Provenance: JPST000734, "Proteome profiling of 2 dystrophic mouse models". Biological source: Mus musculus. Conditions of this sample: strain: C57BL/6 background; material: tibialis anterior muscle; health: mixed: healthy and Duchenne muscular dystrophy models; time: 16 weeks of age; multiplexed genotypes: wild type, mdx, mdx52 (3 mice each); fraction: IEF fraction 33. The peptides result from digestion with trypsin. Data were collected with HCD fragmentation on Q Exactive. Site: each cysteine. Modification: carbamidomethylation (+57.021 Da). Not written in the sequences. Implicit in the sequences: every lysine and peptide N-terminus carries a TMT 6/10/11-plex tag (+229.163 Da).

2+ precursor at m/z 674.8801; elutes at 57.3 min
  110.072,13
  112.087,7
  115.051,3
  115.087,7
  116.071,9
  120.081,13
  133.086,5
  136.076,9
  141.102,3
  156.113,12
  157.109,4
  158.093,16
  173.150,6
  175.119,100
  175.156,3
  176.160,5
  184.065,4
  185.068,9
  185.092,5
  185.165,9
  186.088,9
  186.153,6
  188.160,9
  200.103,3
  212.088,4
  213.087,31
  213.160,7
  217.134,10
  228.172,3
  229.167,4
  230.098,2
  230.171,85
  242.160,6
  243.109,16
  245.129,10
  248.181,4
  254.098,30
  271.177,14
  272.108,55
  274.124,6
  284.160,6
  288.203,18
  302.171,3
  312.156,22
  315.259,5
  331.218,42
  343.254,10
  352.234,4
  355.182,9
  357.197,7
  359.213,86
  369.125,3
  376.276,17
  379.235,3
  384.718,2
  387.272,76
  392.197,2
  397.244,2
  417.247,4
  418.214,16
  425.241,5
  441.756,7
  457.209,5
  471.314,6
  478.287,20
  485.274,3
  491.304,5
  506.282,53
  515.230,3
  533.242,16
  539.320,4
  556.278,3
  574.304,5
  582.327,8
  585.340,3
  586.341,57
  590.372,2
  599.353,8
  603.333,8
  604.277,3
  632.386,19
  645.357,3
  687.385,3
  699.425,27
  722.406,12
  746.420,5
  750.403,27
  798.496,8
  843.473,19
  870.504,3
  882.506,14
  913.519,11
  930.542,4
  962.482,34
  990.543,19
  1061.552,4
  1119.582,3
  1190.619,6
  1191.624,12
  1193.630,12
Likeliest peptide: EFPFPDVLR (99%)
Formula: C62[13C]4H98N13[15N]O16
Calculated mass: 1347.7390 Da
Precursor error: +4.9 ppm
Cleavages seen: 7 of 8
From protein: TBC1 domain family member 17 (Tbc1d17, Q8BYH7)
Protein's organism: Mus musculus
Neutral mass: 1347.746 Da
Order not shown by the fragments: P5-D6
Annotation: y1 175.119, b1 359.213, tag ion 230.171, y3 387.272, b2 506.282, a1 331.218, b6 962.482, PD internal 213.087, b4 750.403, PDV internal 312.156, a2 478.287, y8 990.543, y7 843.473, y2 288.203, y1-NH3 158.093, y2-NH3 271.177, Imm-F 120.081, a4 722.406, FP internal 245.129, FP-CO internal 217.134, VL-CO internal 185.165, y5 599.353, b3 603.333, y5-NH3 582.327, Imm-R-NH3 112.087, VL internal 213.160, PDVL internal 425.241, PD-CO internal 185.092, PFPD internal 457.209, y6 746.420, y1-H2O 157.109, b7 1061.552, PFPDV internal 556.278, y4-NH3 485.274, FPF internal 392.197